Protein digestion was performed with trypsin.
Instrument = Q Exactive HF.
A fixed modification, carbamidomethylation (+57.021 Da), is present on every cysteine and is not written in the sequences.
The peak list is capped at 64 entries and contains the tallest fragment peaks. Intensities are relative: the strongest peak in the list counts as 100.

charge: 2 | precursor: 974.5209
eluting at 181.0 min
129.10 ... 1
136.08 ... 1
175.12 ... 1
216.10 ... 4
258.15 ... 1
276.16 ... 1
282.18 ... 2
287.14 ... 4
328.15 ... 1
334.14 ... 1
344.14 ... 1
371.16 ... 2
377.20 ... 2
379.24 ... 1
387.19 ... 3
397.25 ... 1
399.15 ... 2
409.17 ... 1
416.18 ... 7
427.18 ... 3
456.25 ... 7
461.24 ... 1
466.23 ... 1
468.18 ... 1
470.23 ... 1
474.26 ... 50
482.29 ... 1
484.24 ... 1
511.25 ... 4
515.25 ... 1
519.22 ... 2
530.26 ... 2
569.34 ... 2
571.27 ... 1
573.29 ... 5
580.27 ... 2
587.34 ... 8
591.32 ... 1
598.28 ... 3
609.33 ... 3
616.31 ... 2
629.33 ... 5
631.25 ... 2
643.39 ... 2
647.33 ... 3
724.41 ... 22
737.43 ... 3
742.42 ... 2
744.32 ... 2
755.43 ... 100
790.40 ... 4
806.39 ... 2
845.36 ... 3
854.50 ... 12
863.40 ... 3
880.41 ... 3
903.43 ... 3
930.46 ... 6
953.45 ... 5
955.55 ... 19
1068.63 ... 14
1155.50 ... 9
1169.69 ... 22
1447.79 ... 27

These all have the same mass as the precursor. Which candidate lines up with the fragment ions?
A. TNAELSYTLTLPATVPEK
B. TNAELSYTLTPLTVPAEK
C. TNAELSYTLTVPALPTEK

Best fit: C

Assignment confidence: 99%
Labelled peaks:
y1-H2O 129.10
Imm-Y 136.08
b2 216.10
y2-H2O 258.15
y2 276.16
internal PAL 282.18
b3 287.14
internal PTE 328.15
y3 377.20
internal PALP 379.24
b4-NH3 399.15
b4 416.18
y4-H2O 456.25
y4 474.26
b5-H2O 511.25
y5 587.34
b6-H2O 598.28
internal PALPTE 609.33
y7-H2O 737.43
y7 755.43
y8 854.50
b8 880.41
y9 955.55
y10 1068.63
y11 1169.69